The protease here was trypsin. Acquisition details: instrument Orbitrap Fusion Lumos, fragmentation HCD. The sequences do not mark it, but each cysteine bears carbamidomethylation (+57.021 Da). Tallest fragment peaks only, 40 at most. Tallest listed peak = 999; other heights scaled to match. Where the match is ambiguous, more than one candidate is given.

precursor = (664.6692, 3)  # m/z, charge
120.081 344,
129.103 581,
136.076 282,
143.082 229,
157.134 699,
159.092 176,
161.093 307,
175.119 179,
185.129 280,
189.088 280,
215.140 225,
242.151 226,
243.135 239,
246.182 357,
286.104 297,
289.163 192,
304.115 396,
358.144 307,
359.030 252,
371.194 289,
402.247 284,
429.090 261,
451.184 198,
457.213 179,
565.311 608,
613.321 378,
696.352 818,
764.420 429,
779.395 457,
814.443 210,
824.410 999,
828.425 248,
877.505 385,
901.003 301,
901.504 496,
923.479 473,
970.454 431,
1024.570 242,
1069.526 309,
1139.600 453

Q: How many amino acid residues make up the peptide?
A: 16 residues.

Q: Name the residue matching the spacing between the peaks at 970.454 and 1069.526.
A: For a gap of 99.072, the match is valine (V), with residue mass 99.068.

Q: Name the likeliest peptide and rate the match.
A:
1. LEQLEPMEVVQMYLNR | 0.99

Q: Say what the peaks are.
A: y6 824.410 | y5 696.352 | y4 565.311 | y7 923.479 | b8 970.454 | b5 613.321 | b9 1069.526 | int. EPM 358.144 | b3 371.194 | y3 402.247 | imm(Y) 136.076 | b2 243.135 | a2 215.140 | y2 289.163 | int. PMEV 457.213 | y1 175.119

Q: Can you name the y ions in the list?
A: y1, y2, y3, y4, y5, y6 and y7.

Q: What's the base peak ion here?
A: m/z 824.410, ion y6, the last 6 residues (QMYLNR), charge 1+.

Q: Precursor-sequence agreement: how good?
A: The error is +0.1 ppm, given a calculated m/z of 664.6691.

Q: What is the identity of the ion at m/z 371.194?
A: The signal at m/z 371.194 is annotated b3: the first 3 residues (LEQ), charge 1+.